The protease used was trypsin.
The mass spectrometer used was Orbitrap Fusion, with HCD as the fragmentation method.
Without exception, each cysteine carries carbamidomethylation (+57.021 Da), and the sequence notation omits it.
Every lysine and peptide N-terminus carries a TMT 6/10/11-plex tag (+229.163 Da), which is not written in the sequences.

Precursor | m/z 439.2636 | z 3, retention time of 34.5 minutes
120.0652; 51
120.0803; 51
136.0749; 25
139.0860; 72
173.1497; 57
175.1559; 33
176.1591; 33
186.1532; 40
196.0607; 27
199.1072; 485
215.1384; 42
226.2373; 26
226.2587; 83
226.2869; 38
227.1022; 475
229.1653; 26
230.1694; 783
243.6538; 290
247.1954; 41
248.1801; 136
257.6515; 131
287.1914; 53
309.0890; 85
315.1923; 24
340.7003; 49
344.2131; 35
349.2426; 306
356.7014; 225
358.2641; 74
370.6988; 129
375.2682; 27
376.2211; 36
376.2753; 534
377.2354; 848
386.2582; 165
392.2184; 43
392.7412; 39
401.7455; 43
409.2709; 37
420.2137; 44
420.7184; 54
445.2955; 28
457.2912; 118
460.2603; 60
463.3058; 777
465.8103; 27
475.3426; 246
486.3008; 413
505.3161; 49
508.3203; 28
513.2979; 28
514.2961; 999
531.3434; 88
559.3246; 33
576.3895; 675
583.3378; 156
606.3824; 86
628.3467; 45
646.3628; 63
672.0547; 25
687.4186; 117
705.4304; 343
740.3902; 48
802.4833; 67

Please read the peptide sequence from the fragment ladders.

The precursor at m/z 439.2636 with charge 3+ has a neutral mass of 1314.769 Da.

For the y series, read from the C-terminus and start from water plus a proton (19.018):
y1 376.2753: +357.2575 = K(+229.16)
y2 463.3058: +87.0305 = S
y3 576.3895: +113.0837 = L/I
y4 705.4304: +129.0409 = E
y5 802.4833: +97.0529 = P
Interval from the last y ion to the full peptide (MH+): 513.29 = perhaps F + H, after taking off the terminal +229.16 (order unknown)

b series (read from the N-terminus; start 1.007, a proton):
b1 377.2354: +376.2281 = F with the terminal +229.16
b2 514.2961: +137.0607 = H
b4 740.3902: +226.0941 = perhaps E + P (order unknown)
Between the last b ion and the whole peptide (MH+ - H2O): 557.38 = an unread stretch

Calculated mass 1314.770 Da; matched peptide FHPELSK. These steps cannot tell L from I.

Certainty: almost certain, 99%
Ions assigned:
- imm F, 120.0803
- int PE-CO, 199.1072
- int PE, 227.1022
- cleaved tag, 230.1694
- b2^2, 257.6515
- y4-H2O^2, 344.2131
- a1, 349.2426
- y1-H2O, 358.2641
- b4^2, 370.6988
- y1, 376.2753
- b1, 377.2354
- y5-H2O^2, 392.7412
- y5^2, 401.7455
- y2-H2O, 445.2955
- y2, 463.3058
- a2, 486.3008
- b2, 514.2961
- y3, 576.3895
- y4-H2O, 687.4186
- y4, 705.4304
- b4, 740.3902
- y5, 802.4833